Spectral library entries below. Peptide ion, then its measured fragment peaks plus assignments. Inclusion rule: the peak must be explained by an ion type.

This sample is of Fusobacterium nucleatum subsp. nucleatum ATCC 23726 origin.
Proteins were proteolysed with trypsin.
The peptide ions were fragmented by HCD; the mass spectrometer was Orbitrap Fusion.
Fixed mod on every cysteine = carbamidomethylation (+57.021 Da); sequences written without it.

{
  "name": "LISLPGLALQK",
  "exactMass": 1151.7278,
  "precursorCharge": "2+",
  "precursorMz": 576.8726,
  "peakList": {"129.102": [109, "y1-18"], "130.086": [44, "y1-17"], "147.113": [87, "y1"], "155.082": [81, "int PG"], "173.129": [114, "int IS-28"], "183.113": [25, "int IS-18"], "185.129": [31, "int LA"], "199.181": [999, "a2"], "201.124": [104, "int IS"], "227.176": [416, "b2"], "242.150": [79, "int LQ"], "257.161": [61, "y2-18"], "258.145": [101, "y2-17"], "268.166": [178, "int LPG"], "275.172": [95, "y2"], "296.197": [431, "b3-18"], "313.188": [29, "int ALQ"], "314.208": [257, "b3"], "339.203": [361, "int PGLA"], "363.730": [125, "y7^2"], "388.256": [161, "y3"], "452.287": [193, "int PGLAL"], "459.294": [148, "y4"], "572.378": [38, "y5"], "580.346": [132, "int PGLALQ"], "629.399": [86, "y6"], "709.431": [50, "y7-17"], "726.452": [861, "y7"], "839.536": [43, "y8"], "926.568": [234, "y9"]}
}
Assignment confidence: 99%

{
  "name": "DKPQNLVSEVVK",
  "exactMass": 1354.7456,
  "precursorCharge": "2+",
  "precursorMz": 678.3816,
  "peakList": {"129.102": [999, "y1-18"], "130.086": [250, "y1-17"], "147.113": [497, "y1"], "226.119": [713, "b2-18"], "244.130": [155, "b2"], "246.182": [279, "y2"], "316.151": [95, "int VSE"], "327.203": [78, "int NLV"], "340.162": [249, "int PQN"], "345.250": [116, "y3"], "453.247": [268, "int PQNL"], "548.308": [107, "y10-17^2"], "552.316": [155, "int PQNLV"], "556.821": [425, "y10^2"], "561.326": [276, "y5"], "660.395": [213, "y6"], "773.479": [114, "y7"], "887.522": [462, "y8"], "1011.513": [133, "b9"], "1015.582": [179, "y9"], "1112.633": [393, "y10"]}
}
Assignment confidence: 99%

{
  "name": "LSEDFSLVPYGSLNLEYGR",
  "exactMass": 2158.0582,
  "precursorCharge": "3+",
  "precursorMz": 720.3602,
  "peakList": {"173.129": [307, "a2"], "175.119": [478, "y1"], "201.124": [802, "b2"], "232.141": [573, "y2"], "258.145": [206, "int GSL"], "318.146": [206, "int PYG"], "332.108": [221, "int SED"], "350.135": [351, "int DFS"], "395.204": [380, "y3"], "524.246": [330, "y4"], "637.331": [288, "y5"], "751.376": [563, "y6"], "864.457": [320, "y7"], "1008.511": [999, "y9"], "1171.576": [595, "y10"], "1268.627": [821, "y11"]}
}
Assignment confidence: 99%

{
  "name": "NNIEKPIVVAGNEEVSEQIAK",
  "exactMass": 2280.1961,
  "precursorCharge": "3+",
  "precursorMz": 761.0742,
  "peakList": {"212.067": [231, "b2-17"], "218.150": [453, "y2"], "229.094": [869, "b2"], "310.213": [313, "int PIV"], "331.235": [224, "y3"], "342.178": [569, "b3"], "345.141": [311, "int SEQ"], "438.308": [244, "int KPIV"], "442.267": [180, "y4-17"], "459.294": [297, "y4"], "471.221": [349, "b4"], "675.369": [999, "y6"], "774.437": [698, "y7"], "809.454": [362, "b7"], "891.494": [199, "b8-17"], "903.480": [576, "y8"], "908.522": [711, "b8"], "1007.590": [252, "b9"], "1032.519": [216, "y9"], "1203.585": [422, "y11"], "1274.622": [262, "y12"]}
}
Assignment confidence: 99%

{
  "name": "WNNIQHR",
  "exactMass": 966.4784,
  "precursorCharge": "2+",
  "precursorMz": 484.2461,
  "peakList": {"110.071": [236, "imm H"], "112.087": [54, "imm R-17"], "159.092": [999, "imm W"], "175.119": [426, "y1"], "284.103": [248, "b2-17"], "295.152": [85, "y2-17"], "301.130": [120, "b2"], "312.179": [174, "y2"], "423.211": [98, "y3-17"], "440.238": [251, "y3"], "475.735": [166, "p-17^2"], "553.319": [187, "y4"], "667.365": [335, "y5"], "781.408": [441, "y6"]}
}
Assignment confidence: 99%